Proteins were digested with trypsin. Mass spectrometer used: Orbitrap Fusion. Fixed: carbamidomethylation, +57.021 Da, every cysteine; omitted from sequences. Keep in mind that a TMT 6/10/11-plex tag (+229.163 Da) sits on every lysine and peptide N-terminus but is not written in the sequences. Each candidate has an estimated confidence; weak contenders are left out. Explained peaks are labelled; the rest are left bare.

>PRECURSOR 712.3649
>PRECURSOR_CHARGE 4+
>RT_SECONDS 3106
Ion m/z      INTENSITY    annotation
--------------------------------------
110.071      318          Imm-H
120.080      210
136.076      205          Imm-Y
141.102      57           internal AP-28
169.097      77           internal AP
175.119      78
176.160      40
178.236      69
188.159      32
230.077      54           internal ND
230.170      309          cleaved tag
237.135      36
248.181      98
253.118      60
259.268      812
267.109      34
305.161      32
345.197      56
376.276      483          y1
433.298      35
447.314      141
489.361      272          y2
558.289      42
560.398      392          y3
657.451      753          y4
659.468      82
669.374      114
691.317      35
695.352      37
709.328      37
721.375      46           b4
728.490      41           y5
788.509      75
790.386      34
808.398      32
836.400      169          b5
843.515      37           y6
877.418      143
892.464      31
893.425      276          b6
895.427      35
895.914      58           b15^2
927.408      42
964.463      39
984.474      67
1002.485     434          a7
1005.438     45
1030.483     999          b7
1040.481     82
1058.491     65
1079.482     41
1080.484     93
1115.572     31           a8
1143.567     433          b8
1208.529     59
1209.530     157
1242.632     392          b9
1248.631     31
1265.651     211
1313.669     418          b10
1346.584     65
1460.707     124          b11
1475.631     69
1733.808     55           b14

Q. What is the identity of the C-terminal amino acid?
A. Residue: lysine (K).

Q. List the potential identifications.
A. {"AYQEN[+0.9840]GHIVAM[+15.9949]TGDGVNDAPAIK": 0.99}

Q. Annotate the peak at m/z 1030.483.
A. You are looking at b7 at m/z 1030.483, which corresponds to the first 7 residues (AYQENGH), charge 1+.